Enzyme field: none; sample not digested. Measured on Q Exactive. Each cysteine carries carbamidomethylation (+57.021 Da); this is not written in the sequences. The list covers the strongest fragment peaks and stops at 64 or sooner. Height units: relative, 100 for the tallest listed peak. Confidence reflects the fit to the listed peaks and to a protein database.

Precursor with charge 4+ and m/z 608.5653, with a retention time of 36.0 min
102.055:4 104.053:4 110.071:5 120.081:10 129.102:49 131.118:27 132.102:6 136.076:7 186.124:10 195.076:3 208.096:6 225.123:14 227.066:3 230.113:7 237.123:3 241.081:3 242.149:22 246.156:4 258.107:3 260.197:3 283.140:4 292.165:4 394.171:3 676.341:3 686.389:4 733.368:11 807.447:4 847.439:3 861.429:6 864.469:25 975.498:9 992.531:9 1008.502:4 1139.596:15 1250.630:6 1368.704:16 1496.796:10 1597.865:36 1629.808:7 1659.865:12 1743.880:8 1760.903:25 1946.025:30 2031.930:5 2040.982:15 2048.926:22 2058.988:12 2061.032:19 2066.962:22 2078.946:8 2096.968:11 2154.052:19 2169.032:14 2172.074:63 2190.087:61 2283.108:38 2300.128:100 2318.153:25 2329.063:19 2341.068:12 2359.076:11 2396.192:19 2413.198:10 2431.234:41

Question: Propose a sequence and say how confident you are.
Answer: LQEDGKTYKTQFQGNNRYKL - high

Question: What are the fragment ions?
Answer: 102.06: immonium E, 120.08: immonium F, 132.10: y1, 136.08: immonium Y, 186.12: int GK, 225.12: b2-NH3, 230.11: int TQ, 242.15: b2, 258.11: int QE, 260.20: y2, 292.17: int YK, 676.34: y11-NH3^2, 807.45: y6, 847.44: y7-NH3, 864.47: y7, 975.50: y8-NH3, 992.53: y8, 1139.60: y9, 1250.63: y10-NH3, 1368.70: y11, 1496.80: y12, 1659.87: y13, 1743.88: y14-NH3, 1760.90: y14, 1946.03: y16, 2061.03: y17, 2154.05: b18-H2O, 2190.09: y18, 2283.11: b19-NH3, 2300.13: b19, 2318.15: y19, 2431.23: p

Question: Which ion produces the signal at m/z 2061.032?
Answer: You are looking at y17 at m/z 2061.032, which corresponds to the last 17 residues (DGKTYKTQFQGNNRYKL), charge 1+.

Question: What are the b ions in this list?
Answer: b2 and b19.